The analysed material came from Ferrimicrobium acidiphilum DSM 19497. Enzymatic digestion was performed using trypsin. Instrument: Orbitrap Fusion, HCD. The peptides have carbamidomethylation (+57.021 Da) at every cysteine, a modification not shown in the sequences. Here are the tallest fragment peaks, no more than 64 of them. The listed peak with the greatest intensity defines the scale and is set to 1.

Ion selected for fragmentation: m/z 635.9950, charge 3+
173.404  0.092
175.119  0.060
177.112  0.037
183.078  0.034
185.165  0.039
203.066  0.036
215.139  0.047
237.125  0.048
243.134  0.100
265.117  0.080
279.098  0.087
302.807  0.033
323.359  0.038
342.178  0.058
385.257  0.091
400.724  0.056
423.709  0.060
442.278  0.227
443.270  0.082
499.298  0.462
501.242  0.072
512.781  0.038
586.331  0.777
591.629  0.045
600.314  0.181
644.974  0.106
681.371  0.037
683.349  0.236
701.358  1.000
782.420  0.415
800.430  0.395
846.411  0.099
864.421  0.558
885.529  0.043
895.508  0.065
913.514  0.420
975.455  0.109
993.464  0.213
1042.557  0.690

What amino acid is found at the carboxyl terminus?
R (arginine).

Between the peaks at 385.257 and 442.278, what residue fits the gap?
Between the peaks lies a gap of 57.021, matching glycine (G), for which the residue mass is 57.021.

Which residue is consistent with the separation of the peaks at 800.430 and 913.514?
gap=113.084; residue=leucine or isoleucine (L/I); residue mass=113.084

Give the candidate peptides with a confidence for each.
1. TYVHVTVLEYDSGGPLR	very strong

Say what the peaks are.
m/z 175.12: y1 +R
m/z 385.26: y3 +PL
m/z 442.28: y4 +G
m/z 499.30: y5 +G
m/z 586.33: y6 +S
m/z 864.42: y8 +YD
m/z 993.46: y9 +E
m/z 265.12: b2 +TY
m/z 501.24: b4 +VH
m/z 600.31: b5 +V
m/z 701.36: b6 +T
m/z 800.43: b7 +V
m/z 913.51: b8 +L
m/z 1042.56: b9 +E
m/z 846.41: y8-18
m/z 423.71: y8-18(2+)
m/z 975.46: y9-18
m/z 683.35: b6-18
m/z 342.18: b6-18(2+)
m/z 782.42: b7-18
m/z 895.51: b8-18
m/z 512.78: b9-18(2+)
m/z 237.13: a2
m/z 203.07: int DS
m/z 215.14: int LE-28
m/z 243.13: int LE
m/z 279.10: int YD